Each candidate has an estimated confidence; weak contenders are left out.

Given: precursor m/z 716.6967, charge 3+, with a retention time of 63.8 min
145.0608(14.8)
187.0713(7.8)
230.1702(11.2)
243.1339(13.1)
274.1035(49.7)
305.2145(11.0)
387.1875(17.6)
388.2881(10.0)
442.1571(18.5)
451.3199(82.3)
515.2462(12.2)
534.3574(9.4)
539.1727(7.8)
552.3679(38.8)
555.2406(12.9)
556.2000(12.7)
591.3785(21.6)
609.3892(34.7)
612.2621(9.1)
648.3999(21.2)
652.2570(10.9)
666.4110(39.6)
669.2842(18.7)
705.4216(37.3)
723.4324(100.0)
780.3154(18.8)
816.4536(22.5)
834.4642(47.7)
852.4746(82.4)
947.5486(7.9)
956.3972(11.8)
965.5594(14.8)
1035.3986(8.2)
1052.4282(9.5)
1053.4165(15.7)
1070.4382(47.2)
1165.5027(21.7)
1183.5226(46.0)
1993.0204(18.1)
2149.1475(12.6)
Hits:
* SGELQGGPDDNLIEGGGTK(+304.21) | 99%
Theoretical neutral mass: 2147.0667 Da
Cleavages seen: 13 of 18
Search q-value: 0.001
Protein's organism: Rattus norvegicus
Neutral mass: 2147.068 Da
Order not shown by the fragments: S1-G2, G6-D10
Peak assignments:
b2	145.0608
int(GE)	187.0713
int(EL)	243.1339
b3	274.1035
whole tag	305.2145
b4	387.1875
int(PDDN)	442.1571
y1	451.3199
b5	515.2462
y2-H2O	534.3574
y2	552.3679
b6-NH3	555.2406
y3-H2O	591.3785
y3	609.3892
b7-NH3	612.2621
y4-H2O	648.3999
y4	666.4110
y5-H2O	705.4216
y5	723.4324
y6-H2O	834.4642
y6	852.4746
y7-H2O	947.5486
b10	956.3972
y7	965.5594
b11-H2O	1052.4282
b11-NH3	1053.4165
b11	1070.4382
b12-H2O	1165.5027
b12	1183.5226

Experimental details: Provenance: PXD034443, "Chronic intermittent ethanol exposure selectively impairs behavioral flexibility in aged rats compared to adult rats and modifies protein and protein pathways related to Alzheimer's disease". Derived from Rattus norvegicus. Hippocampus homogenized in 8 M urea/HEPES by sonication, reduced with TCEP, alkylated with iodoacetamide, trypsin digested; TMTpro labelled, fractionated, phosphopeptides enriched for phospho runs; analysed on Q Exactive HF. Recorded for this sample: material: hippocampus; time: young adult (8 weeks old at start); tmt mix: ethanol gavage and water gavage rats; fraction: 2. The protease here was trypsin. Instrument of acquisition: Q Exactive HF.